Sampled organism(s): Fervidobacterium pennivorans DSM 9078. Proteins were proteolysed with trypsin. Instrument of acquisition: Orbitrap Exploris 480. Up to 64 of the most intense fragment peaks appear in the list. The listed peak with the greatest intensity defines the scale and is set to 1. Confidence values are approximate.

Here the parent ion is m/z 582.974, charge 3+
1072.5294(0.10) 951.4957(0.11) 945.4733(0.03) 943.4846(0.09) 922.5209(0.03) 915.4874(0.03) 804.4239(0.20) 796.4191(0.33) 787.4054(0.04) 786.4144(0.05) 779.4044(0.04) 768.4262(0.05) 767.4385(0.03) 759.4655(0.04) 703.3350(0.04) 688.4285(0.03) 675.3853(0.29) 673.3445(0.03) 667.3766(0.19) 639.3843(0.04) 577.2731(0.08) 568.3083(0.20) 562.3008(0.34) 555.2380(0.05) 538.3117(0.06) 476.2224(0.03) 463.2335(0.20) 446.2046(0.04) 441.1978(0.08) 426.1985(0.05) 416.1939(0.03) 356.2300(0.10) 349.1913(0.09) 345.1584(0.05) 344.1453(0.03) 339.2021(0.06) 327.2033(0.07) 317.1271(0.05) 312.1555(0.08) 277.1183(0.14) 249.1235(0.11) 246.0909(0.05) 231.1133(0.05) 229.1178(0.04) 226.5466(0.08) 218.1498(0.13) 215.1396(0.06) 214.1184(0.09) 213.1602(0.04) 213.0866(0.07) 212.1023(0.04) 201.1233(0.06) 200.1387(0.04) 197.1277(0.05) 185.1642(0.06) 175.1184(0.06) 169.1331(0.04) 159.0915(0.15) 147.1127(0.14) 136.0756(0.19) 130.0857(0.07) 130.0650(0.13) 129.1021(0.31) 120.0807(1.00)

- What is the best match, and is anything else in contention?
  KINPDVEFEIVNMAK
Chance of being right: 99%

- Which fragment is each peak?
  imm F 120.08, y_1-H2O 129.10, y_1-NH3 130.09, y_1 147.11, internal IV-CO 185.16, y_2-H2O 200.14, y_2-NH3 201.12, internal NP 212.10, internal PD 213.09, internal IV 213.16, internal VN 214.12, y_2 218.15, internal VE 229.12, internal NM 246.09, internal EF-CO 249.12, internal EF 277.12, internal PDV 312.16, internal NMA 317.13, internal IVN 327.20, b_3-NH3 339.20, internal DVE 344.15, internal VNM 345.16, y_3 349.19, b_3 356.23, internal VNMA 416.19, internal NPDV 426.20, internal PDVE 441.20, y_4-NH3 446.20, y_4 463.23, y_5 562.30, b_5 568.31, a_6 639.38, b_6 667.38, y_6 675.39, a_7 768.43, y_7-H2O 786.41, y_7-NH3 787.41, b_7 796.42, y_7 804.42, a_8 915.49, b_8 943.48, y_8 951.50, b_9 1072.53